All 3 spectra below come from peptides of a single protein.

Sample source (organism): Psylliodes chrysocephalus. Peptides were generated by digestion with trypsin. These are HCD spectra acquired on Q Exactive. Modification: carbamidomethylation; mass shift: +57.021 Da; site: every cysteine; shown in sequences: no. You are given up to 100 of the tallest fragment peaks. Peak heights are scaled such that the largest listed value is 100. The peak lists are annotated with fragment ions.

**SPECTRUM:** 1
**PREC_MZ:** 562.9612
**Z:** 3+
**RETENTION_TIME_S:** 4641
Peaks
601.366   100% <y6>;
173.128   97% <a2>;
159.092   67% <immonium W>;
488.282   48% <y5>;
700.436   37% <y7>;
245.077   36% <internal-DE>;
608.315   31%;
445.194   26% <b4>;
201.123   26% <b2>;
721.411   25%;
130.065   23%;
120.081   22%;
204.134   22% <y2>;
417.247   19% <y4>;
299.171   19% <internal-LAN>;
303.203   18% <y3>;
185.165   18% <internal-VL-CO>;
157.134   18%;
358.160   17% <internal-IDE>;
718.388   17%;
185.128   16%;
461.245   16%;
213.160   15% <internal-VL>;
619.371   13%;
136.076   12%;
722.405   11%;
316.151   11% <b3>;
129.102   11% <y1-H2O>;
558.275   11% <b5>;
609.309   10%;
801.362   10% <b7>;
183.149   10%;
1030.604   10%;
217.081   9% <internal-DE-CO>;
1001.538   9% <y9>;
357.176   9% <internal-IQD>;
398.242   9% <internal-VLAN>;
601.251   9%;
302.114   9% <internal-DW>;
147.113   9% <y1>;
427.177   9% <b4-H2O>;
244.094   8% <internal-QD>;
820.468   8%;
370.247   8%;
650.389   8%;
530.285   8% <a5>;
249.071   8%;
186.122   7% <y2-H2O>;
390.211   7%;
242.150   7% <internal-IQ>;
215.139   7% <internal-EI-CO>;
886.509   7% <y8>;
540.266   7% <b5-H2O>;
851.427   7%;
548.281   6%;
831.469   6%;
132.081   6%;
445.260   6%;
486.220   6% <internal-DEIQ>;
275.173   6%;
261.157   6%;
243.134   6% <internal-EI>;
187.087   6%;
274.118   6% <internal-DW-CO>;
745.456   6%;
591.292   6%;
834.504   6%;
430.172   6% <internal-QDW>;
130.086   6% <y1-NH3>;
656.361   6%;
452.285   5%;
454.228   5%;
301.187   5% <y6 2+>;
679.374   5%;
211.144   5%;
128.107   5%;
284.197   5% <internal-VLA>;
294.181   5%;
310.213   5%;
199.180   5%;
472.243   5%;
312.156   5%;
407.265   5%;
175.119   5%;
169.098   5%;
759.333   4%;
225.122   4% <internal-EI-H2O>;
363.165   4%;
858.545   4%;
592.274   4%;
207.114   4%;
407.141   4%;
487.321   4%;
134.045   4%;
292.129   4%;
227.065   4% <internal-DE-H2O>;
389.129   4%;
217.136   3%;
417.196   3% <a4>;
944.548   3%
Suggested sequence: SIDEIQDWVLANVGK
Assignment confidence: 99%
Looks chimeric with: ALESAIAPIVIFATNR, charge 3, m/z 562.65; its peaks: y1 175.119 | b2 185.128 | y3 390.211 | y4 461.245 | b5 472.243 | y5 608.315 | b7 656.361 | y7 820.468 | y9 1030.604

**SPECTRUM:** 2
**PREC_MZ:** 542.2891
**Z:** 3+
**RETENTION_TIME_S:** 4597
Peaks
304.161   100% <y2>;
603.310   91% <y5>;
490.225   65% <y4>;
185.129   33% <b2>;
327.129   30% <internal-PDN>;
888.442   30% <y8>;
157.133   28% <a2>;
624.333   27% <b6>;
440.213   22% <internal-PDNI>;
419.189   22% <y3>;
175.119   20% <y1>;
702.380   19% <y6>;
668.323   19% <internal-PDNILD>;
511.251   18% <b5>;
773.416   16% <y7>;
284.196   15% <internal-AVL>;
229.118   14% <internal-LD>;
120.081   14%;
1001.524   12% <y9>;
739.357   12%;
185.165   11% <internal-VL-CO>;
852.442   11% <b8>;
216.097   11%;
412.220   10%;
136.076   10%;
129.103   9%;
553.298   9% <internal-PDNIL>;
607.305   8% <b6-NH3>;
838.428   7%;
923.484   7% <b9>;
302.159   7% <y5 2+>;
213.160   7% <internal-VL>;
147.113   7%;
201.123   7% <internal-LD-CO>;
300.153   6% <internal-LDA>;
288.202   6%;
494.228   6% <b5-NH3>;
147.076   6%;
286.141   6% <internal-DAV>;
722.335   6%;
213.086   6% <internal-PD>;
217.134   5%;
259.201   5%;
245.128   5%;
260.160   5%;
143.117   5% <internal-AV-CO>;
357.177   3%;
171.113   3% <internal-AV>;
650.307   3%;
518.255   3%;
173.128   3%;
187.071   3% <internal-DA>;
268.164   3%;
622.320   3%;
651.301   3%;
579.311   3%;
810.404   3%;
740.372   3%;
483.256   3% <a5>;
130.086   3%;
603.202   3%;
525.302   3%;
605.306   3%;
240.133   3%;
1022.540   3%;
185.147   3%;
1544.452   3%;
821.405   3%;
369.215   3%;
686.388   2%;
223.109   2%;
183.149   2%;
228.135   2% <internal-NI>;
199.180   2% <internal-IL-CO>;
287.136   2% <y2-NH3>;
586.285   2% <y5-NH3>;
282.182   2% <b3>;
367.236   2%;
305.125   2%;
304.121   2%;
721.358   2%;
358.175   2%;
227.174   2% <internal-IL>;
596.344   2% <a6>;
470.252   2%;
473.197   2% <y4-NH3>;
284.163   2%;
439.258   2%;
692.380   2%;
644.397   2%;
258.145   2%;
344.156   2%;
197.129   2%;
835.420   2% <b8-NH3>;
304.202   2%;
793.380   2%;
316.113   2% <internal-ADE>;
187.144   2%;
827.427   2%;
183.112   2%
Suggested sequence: IAPDNILDAVLADER
Assignment confidence: 99%

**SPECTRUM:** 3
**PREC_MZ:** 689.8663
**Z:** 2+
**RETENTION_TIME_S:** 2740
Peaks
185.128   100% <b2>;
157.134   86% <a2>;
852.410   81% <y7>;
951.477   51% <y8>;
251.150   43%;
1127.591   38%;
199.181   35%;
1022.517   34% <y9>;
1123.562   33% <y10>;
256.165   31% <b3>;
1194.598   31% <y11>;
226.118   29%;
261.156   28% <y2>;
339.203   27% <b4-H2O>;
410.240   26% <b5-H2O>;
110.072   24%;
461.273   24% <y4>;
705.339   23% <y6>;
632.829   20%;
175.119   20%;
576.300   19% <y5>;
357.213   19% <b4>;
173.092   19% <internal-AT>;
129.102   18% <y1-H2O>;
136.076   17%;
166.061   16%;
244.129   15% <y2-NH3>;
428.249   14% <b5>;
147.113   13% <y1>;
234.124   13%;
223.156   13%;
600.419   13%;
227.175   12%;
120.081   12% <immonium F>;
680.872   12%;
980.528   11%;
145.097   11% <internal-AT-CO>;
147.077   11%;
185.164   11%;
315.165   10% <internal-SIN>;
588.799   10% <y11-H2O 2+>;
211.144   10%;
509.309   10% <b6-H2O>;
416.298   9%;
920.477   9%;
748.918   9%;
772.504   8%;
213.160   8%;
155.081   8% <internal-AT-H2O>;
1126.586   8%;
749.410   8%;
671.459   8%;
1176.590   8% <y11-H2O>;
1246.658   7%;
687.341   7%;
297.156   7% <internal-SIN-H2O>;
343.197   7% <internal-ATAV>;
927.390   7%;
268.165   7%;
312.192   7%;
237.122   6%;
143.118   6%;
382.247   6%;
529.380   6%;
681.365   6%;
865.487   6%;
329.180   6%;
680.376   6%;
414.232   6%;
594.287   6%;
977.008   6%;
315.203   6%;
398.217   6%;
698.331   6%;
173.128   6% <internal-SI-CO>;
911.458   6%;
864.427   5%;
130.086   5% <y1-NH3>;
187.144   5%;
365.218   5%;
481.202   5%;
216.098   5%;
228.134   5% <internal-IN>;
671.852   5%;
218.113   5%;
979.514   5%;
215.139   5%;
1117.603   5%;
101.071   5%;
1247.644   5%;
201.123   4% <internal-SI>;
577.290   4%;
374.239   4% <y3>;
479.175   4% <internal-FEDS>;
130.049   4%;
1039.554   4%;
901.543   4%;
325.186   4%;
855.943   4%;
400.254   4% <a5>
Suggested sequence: ALATAVFEDSINK
Assignment confidence: 99%

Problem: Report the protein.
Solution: Eukaryotic translation initiation factor 4 gamma 3 (PSYICH_LOCUS8672, A0A9P0GFD5).